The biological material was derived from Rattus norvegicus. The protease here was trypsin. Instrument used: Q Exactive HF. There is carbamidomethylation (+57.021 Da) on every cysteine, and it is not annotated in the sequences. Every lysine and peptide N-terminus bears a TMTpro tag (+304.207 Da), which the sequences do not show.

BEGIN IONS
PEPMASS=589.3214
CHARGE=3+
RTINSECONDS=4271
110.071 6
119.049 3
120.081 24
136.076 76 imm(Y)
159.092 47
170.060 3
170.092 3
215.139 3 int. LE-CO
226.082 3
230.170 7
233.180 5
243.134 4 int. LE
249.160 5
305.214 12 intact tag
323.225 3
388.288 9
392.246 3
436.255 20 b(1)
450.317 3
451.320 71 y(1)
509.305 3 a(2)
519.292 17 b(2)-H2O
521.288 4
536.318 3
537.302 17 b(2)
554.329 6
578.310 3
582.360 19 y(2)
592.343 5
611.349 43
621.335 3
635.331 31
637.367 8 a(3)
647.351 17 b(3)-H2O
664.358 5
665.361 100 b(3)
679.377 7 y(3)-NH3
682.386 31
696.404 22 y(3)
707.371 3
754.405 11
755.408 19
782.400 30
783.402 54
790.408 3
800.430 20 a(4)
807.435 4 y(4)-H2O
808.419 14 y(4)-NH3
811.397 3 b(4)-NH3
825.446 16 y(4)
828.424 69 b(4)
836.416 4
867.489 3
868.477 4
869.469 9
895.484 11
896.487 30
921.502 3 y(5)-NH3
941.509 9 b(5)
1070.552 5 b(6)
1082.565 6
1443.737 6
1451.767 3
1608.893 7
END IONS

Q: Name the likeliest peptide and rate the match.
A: MTQYLENMK
Estimated confidence: 99%
Other candidates: none